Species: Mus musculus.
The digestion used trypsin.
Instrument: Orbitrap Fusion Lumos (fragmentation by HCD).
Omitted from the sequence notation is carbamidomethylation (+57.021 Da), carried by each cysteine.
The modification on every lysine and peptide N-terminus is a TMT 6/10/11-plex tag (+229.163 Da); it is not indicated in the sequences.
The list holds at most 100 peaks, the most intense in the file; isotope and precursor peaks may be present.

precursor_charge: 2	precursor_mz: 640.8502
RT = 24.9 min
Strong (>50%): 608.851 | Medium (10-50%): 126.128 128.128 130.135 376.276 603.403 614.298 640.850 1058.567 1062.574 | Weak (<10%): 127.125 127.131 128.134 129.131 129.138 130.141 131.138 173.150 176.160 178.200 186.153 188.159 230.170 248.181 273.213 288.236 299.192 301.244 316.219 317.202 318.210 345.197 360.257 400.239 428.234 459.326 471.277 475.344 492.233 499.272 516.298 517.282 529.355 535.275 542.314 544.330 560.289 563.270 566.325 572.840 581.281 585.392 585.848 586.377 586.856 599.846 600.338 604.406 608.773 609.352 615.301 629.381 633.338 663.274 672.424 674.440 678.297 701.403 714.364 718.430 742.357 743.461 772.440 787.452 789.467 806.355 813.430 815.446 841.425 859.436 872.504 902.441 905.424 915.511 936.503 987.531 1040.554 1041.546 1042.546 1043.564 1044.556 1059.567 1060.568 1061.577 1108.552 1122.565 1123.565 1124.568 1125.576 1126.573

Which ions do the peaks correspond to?
376.276 is y1 +K | 475.344 is y2 +V | 603.403 is y3 +Q | 718.430 is y4 +N(+0.98) | 789.467 is y5 +A | 936.503 is y6 +M(+15.99) | 345.197 is b1 +D | 492.233 is b2 +M(+15.99) | 563.270 is b3 +A | 678.297 is b4 +N(+0.98) | 806.355 is b5 +Q | 905.424 is b6 +V | 585.392 is y3-H2O | 586.377 is y3-NH3 | 701.403 is y4-NH3 | 772.440 is y5-NH3 | 872.504 is y6-CH4SO | 428.234 is b2-CH4SO | 499.272 is b3-CH4SO | 614.298 is b4-CH4SO | 742.357 is b5-CH4SO | 841.425 is b6-CH4SO | 317.202 is a1 | 535.275 is a3 | 608.851 is parent-CH4SO++ | 640.850 is parent++ | 230.170 is tag ion | 126.128 is reporter ion | 127.125 is reporter ion | 127.131 is reporter ion | 128.128 is reporter ion | 128.134 is reporter ion | 129.131 is reporter ion | 129.138 is reporter ion | 130.135 is reporter ion | 130.141 is reporter ion | 131.138 is reporter ion | 604.406 is y3 iso1 | 609.352 is parent-CH4SO++ iso1 | 615.301 is b4-CH4SO iso1

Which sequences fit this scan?
DM(+15.99)AN(+0.98)QVK
Confidence in the match: 99%

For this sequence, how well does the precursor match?
Error in ppm: +0.8 (calculated m/z 640.8497).

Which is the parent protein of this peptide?
Parkinson disease protein 7 homolog (Park7, Q99LX0), residues 176 to 182.

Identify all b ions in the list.
b1, b2, b3, b4, b5 and b6.

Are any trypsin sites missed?
None present.